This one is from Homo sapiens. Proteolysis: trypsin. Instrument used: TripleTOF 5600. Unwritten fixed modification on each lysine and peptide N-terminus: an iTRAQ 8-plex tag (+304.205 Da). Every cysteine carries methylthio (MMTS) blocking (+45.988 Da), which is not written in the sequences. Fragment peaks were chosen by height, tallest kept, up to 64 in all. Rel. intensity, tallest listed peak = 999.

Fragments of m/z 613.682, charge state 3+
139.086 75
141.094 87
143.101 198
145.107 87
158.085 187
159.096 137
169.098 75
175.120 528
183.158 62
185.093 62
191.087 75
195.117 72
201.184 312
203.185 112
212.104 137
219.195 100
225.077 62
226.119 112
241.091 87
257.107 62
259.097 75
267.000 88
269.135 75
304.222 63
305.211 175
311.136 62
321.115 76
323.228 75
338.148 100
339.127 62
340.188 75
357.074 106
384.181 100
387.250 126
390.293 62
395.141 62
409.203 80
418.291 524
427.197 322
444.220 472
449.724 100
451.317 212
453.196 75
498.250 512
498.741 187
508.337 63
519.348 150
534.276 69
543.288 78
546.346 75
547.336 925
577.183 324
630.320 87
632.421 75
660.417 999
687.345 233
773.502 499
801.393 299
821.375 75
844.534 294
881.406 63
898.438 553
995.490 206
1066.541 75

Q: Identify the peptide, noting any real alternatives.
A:
1) IEILAPPNGSVPGDR: 99%

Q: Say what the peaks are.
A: 169.098 is internal-AP, 175.120 is y1, 212.104 is internal-PN, 305.211 is intact tag, 418.291 is b1, 427.197 is y4-NH3, 444.220 is y4, 449.724 is y9^2, 498.250 is y10^2, 519.348 is a2, 543.288 is y5, 547.336 is b2, 630.320 is y6, 632.421 is a3, 660.417 is b3, 687.345 is y7, 773.502 is b4, 801.393 is y8, 844.534 is b5, 881.406 is y9-NH3, 898.438 is y9, 995.490 is y10, 1066.541 is y11

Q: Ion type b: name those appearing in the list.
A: b1, b2, b3, b4 and b5.

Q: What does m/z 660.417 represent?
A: At m/z 660.417: b3, corresponding to the first 3 residues (IEI), charge 1+.

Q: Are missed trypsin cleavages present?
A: There are none.